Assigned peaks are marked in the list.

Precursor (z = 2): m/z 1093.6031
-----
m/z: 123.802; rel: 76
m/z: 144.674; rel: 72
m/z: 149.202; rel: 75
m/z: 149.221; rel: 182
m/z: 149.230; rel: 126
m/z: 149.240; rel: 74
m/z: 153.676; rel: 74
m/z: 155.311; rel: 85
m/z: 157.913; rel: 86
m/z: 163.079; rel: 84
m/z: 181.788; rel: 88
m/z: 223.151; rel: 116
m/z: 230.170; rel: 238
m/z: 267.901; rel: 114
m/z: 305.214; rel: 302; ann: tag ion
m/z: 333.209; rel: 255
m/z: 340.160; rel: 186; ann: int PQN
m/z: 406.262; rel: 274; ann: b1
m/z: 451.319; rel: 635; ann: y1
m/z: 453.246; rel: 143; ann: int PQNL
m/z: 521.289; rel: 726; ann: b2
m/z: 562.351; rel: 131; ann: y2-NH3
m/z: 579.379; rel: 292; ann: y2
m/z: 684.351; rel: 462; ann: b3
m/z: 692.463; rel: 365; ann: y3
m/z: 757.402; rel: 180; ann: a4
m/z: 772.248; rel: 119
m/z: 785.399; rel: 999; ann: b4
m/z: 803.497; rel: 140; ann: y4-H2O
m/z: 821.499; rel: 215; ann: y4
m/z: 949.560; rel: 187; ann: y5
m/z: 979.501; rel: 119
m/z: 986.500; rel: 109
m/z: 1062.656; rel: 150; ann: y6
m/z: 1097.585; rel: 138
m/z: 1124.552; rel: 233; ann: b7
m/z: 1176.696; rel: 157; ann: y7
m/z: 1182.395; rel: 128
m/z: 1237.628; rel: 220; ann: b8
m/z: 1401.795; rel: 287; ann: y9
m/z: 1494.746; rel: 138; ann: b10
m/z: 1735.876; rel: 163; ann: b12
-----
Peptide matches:
  [TMTpro]-TDYTPQNLQELQK[TMTpro], probability 99%
PTMs: a TMTpro tag on the N-terminus and a TMTpro tag on K13
Molecular formula: C84[13C]14H158N20[15N]4O31
Calculated mass: 2185.1876 Da
Error: +1.9 ppm
Intensity explained: 74%
Protein: Indolethylamine N-methyltransferase (Inmt, P40936)
Location: 85-97
Organism: Mus musculus

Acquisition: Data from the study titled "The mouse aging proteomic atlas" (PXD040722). The sample was obtained from Mus musculus. Conditions of this sample: strain: C57BL/6J; genotype: wild type; mixed in run: ages 6, 15, 24 and 30 months. Protein digestion was performed with trypsin. Instrument of acquisition: Orbitrap Fusion Lumos.